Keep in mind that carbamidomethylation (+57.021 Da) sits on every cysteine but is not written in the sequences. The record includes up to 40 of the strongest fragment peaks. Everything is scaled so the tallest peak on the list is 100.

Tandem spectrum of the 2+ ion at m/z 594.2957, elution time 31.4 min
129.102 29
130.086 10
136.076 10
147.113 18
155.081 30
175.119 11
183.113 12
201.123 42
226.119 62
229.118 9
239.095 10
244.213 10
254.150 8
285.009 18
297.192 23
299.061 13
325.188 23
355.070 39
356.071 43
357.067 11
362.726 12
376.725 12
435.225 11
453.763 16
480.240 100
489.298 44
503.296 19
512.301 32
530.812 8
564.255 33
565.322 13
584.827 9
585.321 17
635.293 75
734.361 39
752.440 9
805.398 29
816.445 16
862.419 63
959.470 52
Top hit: EVPGAVATCQR, very high, 99%
Modified residues: only the fixed ones; Molecular formula: C48H82N16O17S; Observed mass: 1186.577 Da
Peak assignments: int. PG = 155.081, y1 = 175.119, a2 = 201.123, int. PGA = 226.119, b2 = 229.118, int. VPG = 254.150, int. VPGA = 325.188, y9++ = 480.240, y4 = 564.255, y5 = 635.293, y6 = 734.361, y7 = 805.398, y8 = 862.419, y9 = 959.470

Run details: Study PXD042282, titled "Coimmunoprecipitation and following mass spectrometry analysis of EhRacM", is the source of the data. Source species: Entamoeba histolytica HM-1:IMSS. Conditions of this sample: strain: HM-1:IMSS; material: trophozoites; genotype: empty vector (pEhEx-HA mock); treatment: DSP crosslinking; medium: BIS medium; extract: anti-HA co-immunoprecipitation eluate. Digested with trypsin. Source instrument: Orbitrap Fusion Lumos.